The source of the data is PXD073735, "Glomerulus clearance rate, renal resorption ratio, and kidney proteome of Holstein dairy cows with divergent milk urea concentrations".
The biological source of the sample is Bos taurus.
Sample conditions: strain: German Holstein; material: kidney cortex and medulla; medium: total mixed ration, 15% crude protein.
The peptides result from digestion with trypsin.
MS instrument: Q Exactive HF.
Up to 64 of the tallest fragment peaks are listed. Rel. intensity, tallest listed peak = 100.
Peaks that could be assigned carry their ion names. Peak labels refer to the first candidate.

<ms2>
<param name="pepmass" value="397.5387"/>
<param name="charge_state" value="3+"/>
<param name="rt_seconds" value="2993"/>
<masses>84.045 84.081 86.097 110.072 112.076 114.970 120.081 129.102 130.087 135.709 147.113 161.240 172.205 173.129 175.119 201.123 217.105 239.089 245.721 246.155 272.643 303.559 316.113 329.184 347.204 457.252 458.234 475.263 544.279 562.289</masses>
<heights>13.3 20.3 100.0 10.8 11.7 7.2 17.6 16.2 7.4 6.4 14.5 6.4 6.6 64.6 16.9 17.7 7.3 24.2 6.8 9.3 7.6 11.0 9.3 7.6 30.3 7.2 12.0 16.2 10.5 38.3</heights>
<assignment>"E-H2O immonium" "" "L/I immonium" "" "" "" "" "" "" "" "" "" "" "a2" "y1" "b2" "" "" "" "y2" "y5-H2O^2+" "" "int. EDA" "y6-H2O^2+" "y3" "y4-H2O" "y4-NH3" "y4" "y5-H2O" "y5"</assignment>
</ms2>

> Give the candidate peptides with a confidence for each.
SLEDALSQTAR
Certainty: very strong
Not ruled out: -

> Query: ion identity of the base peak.
m/z 86.097 is identified as L/I immonium, representing the immonium ion of leucine or isoleucine.

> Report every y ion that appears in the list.
y1, y2, y3, y4 and y5.

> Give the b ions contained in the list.
b2.